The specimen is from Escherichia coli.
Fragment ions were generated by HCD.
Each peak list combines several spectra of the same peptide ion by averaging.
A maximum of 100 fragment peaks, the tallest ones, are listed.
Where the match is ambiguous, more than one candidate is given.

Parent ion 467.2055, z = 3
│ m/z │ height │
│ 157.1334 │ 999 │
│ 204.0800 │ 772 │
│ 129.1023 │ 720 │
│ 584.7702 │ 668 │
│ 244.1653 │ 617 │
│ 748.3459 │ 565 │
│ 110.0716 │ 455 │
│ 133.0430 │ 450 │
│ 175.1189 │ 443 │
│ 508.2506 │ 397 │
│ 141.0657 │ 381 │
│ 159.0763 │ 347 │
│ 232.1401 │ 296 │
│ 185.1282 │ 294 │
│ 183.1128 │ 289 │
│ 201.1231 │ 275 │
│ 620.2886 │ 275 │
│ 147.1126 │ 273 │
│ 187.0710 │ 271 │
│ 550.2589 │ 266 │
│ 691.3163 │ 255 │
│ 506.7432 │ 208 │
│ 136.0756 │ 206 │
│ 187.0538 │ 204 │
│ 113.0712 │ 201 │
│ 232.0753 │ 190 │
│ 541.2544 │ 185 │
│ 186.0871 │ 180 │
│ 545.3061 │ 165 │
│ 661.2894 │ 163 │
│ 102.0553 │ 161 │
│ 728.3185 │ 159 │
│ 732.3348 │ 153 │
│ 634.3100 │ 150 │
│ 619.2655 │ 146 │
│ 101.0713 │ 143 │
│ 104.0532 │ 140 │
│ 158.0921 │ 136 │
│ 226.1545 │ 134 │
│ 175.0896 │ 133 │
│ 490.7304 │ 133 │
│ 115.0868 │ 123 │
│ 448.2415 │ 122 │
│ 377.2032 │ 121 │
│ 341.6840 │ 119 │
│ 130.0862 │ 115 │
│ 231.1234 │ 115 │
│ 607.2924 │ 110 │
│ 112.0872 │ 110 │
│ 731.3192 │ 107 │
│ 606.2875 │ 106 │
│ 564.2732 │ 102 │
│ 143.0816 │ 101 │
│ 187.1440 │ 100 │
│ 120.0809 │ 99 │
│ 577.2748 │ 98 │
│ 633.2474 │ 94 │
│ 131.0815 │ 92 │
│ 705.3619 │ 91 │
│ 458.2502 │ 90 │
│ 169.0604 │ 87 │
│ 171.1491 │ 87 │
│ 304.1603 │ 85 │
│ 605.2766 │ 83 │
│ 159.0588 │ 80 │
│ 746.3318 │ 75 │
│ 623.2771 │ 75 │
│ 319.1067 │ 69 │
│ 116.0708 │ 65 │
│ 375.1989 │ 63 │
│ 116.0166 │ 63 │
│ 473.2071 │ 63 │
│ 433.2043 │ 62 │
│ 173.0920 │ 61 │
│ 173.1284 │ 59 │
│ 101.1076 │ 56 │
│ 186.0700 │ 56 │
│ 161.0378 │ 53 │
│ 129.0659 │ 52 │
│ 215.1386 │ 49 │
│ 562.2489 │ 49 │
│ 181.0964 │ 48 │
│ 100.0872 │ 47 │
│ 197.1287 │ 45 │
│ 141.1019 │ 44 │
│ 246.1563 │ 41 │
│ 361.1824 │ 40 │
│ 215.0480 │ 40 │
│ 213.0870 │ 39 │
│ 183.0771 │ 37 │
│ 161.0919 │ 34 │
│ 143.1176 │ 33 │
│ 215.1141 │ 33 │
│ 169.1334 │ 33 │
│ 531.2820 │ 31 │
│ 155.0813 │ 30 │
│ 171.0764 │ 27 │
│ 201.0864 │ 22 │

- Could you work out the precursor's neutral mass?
  1398.595 Da, found by subtracting 1.00728 from the m/z and multiplying the difference by 3.

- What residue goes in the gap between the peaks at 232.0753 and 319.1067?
  A difference of 87.0314 is observed; it matches serine (S), residue mass 87.0320.

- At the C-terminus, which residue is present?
  Arginine (R).

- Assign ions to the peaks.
  175.12 = y1+ +R | 232.14 = y2+ +G | 361.18 = y3+ +E | 181.10 = y3++ | 508.25 = y4+ +F | 623.28 = y5+ +N(deam) | 490.73 = y8++ +SNR | 541.25 = y9++ +T | 584.77 = y10++ +S | 620.29 = y11++ +A | 232.08 = b2+ +C(cam)A | 319.11 = b3+ +S | 158.09 = y1-NH3+ | 215.11 = y2-NH3+ | 133.04 = a1+ | 204.08 = a2+ | 473.21 = internal SNRN(deam) | 102.06 = Imm-E | 112.09 = Imm-R-NH3 | 120.08 = Imm-F

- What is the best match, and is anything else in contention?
  #1 C(cam)ASTSNRN(deam)FEGR [95%]